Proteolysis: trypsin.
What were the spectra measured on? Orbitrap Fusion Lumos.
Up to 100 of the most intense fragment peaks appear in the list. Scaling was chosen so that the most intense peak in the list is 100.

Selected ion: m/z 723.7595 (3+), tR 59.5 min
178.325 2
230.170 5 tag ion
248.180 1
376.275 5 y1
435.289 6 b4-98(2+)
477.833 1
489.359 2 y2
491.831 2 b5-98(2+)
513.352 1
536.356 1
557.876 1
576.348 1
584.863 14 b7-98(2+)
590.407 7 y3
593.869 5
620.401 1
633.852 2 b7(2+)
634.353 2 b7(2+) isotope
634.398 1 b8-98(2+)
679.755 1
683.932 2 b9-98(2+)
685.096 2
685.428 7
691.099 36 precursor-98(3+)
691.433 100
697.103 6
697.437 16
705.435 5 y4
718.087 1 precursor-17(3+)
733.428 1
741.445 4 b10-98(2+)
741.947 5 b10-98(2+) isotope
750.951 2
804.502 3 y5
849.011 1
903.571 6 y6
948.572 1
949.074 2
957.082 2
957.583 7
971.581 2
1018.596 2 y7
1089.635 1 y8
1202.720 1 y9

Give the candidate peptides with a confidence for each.
[TMT6plex]-RK[TMT6plex]GS[Phospho]LADVVDTLK[TMT6plex]
Certainty: near certain, 99%

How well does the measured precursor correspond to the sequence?
A theoretical m/z of 723.7586 puts the error at +1.3 ppm.